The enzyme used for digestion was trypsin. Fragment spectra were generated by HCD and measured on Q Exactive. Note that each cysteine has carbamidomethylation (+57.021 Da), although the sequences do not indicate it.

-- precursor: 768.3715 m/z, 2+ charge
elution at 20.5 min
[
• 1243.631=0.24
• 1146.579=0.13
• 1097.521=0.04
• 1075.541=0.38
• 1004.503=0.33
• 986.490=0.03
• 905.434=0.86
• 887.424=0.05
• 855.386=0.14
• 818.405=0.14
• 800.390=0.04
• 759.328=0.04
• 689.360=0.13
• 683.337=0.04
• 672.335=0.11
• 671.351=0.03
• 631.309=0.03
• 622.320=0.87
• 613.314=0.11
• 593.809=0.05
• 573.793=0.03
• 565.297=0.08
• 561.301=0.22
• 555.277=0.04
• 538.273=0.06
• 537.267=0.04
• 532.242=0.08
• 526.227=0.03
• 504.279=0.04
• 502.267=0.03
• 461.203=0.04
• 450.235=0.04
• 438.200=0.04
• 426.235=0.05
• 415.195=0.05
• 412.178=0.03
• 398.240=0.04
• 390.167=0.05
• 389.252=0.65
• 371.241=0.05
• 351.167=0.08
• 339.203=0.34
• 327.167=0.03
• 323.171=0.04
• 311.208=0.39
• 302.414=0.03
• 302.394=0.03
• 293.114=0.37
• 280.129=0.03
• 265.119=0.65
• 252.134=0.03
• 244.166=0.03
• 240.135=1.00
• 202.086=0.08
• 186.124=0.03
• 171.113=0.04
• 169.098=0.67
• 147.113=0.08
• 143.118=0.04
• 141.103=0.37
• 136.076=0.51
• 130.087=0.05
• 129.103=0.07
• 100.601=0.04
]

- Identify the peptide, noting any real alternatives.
  1. YEPAAVSEQGDK[GG]K (prob. 99%)

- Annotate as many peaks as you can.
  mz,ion
147.113,y_1
389.252,y_2
504.279,y_3
561.301,y_4
689.360,y_5
818.405,y_6
905.434,y_7
1004.503,y_8
1075.541,y_9
538.273,y_9 2+
1146.579,y_10
573.793,y_10 2+
1243.631,y_11
622.320,y_11 2+
293.114,b_2
390.167,b_3
461.203,b_4
532.242,b_5
631.309,b_6
129.103,y_1-H2O
130.087,y_1-NH3
371.241,y_2-H2O
671.351,y_5-H2O
672.335,y_5-NH3
800.390,y_6-H2O
887.424,y_7-H2O
986.490,y_8-H2O
613.314,y_11-H2O 2+
265.119,a_2
141.103,internal PA-CO
143.118,internal AV-CO
169.098,internal PA
171.113,internal AV
240.135,internal PAA
339.203,internal PAAV
415.195,internal GDK[GG]
426.235,internal PAAVS
555.277,internal PAAVSE
136.076,imm(Y)

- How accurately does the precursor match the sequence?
  Theoretical m/z = 768.3705, thus error = +1.4 ppm.

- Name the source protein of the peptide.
  Sodium/potassium-transporting ATPase subunit alpha-1 (ATP1A1, P05023), residues 10 to 22.

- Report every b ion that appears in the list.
  b2, b3, b4, b5 and b6.